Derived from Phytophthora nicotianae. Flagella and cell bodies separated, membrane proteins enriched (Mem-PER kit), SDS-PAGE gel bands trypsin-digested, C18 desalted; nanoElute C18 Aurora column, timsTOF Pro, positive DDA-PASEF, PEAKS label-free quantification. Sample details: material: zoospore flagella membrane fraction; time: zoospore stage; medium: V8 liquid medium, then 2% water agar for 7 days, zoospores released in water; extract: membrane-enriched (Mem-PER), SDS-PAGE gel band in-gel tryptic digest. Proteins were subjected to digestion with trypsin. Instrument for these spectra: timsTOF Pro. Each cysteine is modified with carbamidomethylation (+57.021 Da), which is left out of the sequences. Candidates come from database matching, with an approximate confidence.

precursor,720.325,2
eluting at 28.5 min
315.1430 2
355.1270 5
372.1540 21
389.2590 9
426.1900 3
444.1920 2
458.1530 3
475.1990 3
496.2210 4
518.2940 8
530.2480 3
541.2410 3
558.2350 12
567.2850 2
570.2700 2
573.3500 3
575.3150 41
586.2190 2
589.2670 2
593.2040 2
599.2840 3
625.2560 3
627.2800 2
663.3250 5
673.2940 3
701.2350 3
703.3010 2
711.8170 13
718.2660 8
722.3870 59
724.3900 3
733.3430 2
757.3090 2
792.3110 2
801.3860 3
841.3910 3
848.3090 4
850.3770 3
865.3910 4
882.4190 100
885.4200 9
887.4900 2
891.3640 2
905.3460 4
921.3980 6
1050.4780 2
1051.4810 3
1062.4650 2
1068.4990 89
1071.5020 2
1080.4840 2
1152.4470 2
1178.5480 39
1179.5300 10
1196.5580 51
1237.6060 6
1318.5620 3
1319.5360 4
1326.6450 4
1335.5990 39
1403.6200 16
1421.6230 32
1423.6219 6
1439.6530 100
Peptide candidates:
1) NEQWCFGETLR, probability 0.99
Elemental formula: C62H90N18O20S | Calculated monoisotopic mass: 1438.6299 Da | Matched intensity: 72% | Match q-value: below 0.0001 | Measured neutral mass: 1438.635 Da
Labelled peaks:
b3-NH3	355.13
b3	372.15
int(EQW)	444.19
y4	518.29
b4	558.24
y5	575.32
b5-NH3	701.24
precursor-NH3++	711.82
b5	718.27
y6	722.39
b6-NH3	848.31
y7-NH3	865.39
y7	882.42
y8-NH3	1051.48
y8	1068.50
b9	1152.45
y9-H2O	1178.55
y9-NH3	1179.53
y9	1196.56
precursor	1439.65